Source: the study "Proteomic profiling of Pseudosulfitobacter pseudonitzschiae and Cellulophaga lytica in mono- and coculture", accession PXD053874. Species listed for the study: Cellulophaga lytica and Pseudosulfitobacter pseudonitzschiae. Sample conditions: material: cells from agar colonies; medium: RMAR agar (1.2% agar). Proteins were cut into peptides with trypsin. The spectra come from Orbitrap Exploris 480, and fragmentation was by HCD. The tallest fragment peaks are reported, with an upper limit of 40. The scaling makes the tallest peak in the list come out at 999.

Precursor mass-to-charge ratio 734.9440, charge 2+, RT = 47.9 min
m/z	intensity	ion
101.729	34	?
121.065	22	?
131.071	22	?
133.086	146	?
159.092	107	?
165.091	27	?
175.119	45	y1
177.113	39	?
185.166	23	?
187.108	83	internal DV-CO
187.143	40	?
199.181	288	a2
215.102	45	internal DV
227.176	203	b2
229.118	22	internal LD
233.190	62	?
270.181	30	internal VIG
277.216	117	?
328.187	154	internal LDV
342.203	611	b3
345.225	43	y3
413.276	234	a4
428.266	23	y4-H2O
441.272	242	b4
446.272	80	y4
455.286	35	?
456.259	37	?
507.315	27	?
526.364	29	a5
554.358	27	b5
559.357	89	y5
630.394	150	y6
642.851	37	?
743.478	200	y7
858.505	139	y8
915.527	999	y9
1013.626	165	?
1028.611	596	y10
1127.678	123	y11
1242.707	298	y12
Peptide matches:
  LLDVIGDLALTGIR: near certain, 99%
Mods: none | Molecular formula: C66H117N17O20 | Monoisotopic mass: 1467.8661 Da | Bonds covered: 11 of 13 | Organism: Cellulophaga lytica | Order not fixed by the main ion series: G12-I13